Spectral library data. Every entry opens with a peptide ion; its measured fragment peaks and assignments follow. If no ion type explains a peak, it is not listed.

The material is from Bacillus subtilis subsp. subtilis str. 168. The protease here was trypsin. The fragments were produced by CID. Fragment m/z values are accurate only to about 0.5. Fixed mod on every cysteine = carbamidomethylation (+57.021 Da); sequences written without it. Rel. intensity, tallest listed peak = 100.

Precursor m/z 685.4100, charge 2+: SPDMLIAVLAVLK
826.66 <100> y8, 713.54 <87> y7, 939.75 <51> y9, 657.38 <43> b6, 642.30 <41> y12(2+),
430.41 <33> y4, 544.29 <28> b5, 543.48 <26> y5, 940.63 <25> b9, 827.51 <16> b8,
526.22 <16> b5-H2O, 728.53 <16> b7, 516.40 <14> a5, 300.15 <14> b3, 676.61 <13> parent-H2O(2+),
639.47 <12> b6-H2O, 1011.69 <12> b10, 1070.81 <12> y10, 431.22 <10> b4, 1185.93 <7> y11,
359.31 <7> y3, 710.42 <7> b7-H2O, 1110.80 <6> b11, 413.22 <5> b4-H2O, 993.76 <4> b10-H2O,
260.14 <3> y2, 921.75 <3> y9-H2O
Match confidence: almost certain, 99%

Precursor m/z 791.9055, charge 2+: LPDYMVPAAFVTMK
864.54 <100> y8, 865.53 <40> y8 M+1, 719.42 <37> b6, 963.61 <28> y9, 1094.62 <21> y10,
735.62 <17> y13(2+), 964.62 <14> y9 M+1, 691.44 <11> a6, 1095.60 <11> y10 M+1, 620.38 <9> b5,
720.42 <8> b6 M+1, 1257.75 <7> y11, 1372.87 <7> y12, 489.26 <5> b4, 1373.74 <5> y12 M+1,
1258.85 <4> y11 M+1, 701.46 <4> b6-H2O, 326.21 <4> b3, 592.32 <3> a5, 625.37 <3> y5,
621.36 <3> b5 M+1, 696.55 <2> y6, 767.54 <2> y7, 379.27 <2> y3
Match confidence: almost certain, 99%

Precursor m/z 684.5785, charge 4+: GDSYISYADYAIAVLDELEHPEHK
709.04 <100> y12(2+), 771.92 <95> y20(3+), 673.53 <74> y11(2+), 975.74 <61> y17(2+), 765.65 <55> y13(2+),
734.24 <44> y19(3+), 567.30 <42> y9(2+), 623.78 <32> y10(2+), 705.30 <18> y18(3+), 1057.20 <16> y18(2+),
801.23 <15> y14(2+), 510.78 <14> y13(3+), 518.25 <14> b5-H2O, 940.05 <14> y16(2+), 536.34 <14> b5,
660.26 <13> b12(2+), 736.31 <13> b14-H2O(2+), 1100.97 <11> y19(2+), 826.33 <10> y21(3+), 882.89 <10> y15(2+),
405.18 <8> b4-H2O, 1188.58 <8> b11-H2O, 756.46 <8> y13-H2O(2+), 534.64 <6> y14(3+)
Match confidence: almost certain, 99%

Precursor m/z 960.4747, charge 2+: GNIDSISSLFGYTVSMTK
1034.67 <100> b10, 887.57 <93> b9, 1033.61 <62> y9, 687.48 <58> b7, 886.59 <57> y8,
1035.66 <37> b10 M+1, 1320.79 <36> y12, 466.32 <35> y4, 666.47 <34> y6, 888.67 <29> b9 M+1,
869.57 <21> b9-H2O or y8-NH3, 565.46 <20> y5, 1146.74 <18> y10, 667.47 <17> y6 M+1, 829.56 <16> y7,
1437.88 <13> b14-NH3, 600.29 <11> b6
Match confidence: almost certain, 99%